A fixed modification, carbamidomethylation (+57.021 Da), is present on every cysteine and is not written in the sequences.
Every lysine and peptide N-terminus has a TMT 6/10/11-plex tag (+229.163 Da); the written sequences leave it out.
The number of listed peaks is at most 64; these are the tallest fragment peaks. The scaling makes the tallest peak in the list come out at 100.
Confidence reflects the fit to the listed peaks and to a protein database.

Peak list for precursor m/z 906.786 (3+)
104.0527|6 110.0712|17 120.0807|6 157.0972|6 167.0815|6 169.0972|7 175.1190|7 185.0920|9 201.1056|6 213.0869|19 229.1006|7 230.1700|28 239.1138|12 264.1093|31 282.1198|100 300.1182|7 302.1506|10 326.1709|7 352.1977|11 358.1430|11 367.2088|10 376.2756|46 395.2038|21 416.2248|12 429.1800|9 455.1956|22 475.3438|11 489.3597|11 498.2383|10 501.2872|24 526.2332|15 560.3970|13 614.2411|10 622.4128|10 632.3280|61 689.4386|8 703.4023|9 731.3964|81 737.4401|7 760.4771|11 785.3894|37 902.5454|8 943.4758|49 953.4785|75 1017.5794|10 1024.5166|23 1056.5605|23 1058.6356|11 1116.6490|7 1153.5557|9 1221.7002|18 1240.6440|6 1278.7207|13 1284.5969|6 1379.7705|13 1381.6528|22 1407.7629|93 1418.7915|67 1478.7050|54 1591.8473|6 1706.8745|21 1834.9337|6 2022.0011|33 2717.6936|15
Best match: AAEMVPDLPSPPMEAPAPASNPSGR - 99%
PTMs: only the fixed ones
Chemical formula: C114[13C]4H189N30[15N]O38S2
Calculated mass: 2717.3356 Da
Explained intensity: 45%
Taxon: Homo sapiens
Precursor neutral mass: 2717.336 Da
Ion assignments: 104.05 = imm. M | 175.12 = y1 | 230.17 = cleaved tag | 326.17 = internal PDL | 358.14 = internal PME | 416.22 = y4 | 429.18 = internal PMEA | 455.20 = internal PPME | 501.29 = b3 | 526.23 = internal PPMEA | 632.33 = b4 | 703.40 = a5 | 731.40 = b5 | 785.39 = y8 | 943.48 = b7 | 953.48 = y10 | 1024.52 = y11 | 1056.56 = b8 | 1153.56 = y12 | 1240.64 = b10 | 1284.60 = y13 | 1381.65 = y14 | 1478.71 = y15

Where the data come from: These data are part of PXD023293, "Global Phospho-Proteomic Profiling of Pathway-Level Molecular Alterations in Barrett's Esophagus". The specimen is from Homo sapiens. Experimental condition: material: esophageal biopsy; multiplexed: Barrett's esophagus, paired adjacent normal and non-Barrett's control biopsies. Proteins were proteolysed with trypsin. Instrument of acquisition: Q Exactive HF-X. Fragment peaks have been charge-reduced to 1+ wherever their charge could be determined.